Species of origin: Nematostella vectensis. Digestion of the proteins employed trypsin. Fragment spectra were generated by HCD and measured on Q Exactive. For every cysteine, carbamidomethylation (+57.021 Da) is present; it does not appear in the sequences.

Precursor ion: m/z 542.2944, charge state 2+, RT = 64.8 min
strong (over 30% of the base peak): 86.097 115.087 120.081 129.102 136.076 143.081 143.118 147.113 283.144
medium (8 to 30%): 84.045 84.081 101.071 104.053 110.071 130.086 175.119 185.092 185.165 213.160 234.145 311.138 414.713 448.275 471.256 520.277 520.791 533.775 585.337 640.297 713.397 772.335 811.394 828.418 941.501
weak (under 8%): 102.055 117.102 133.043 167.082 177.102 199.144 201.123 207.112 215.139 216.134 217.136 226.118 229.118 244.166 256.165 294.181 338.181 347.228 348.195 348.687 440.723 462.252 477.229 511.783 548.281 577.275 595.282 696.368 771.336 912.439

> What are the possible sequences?
[Carbamyl]-VLDQHTLSK - 0.90

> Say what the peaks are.
147.113 y1
234.145 y2
347.228 y3
448.275 y4
585.337 y5
713.397 y6
828.418 y7
414.713 y7^2+
941.501 y8
471.256 y8^2+
143.081 b1
256.165 b2
129.102 y1-H2O
130.086 y1-NH3
216.134 y2-H2O
696.368 y6-NH3
348.195 y6-H2O^2+
348.687 y6-NH3^2+
811.394 y7-NH3
462.252 y8-H2O^2+
115.087 a1
533.775 p-NH3^2+
201.123 internal LS
215.139 internal TL
229.118 internal LD
84.045 Imm-Q-NH3
84.081 Imm-K-NH3
86.097 Imm-L/I
101.071 Imm-Q
110.071 Imm-H

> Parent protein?
FERM domain-containing protein (NEMVEDRAFT_v1g247943, A7SXF9), residues 159 to 167.

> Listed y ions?
y1, y2, y3, y4, y5, y6, y7 and y8.

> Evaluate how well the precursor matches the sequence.
Theoretical m/z = 542.2933, thus error = +2.1 ppm.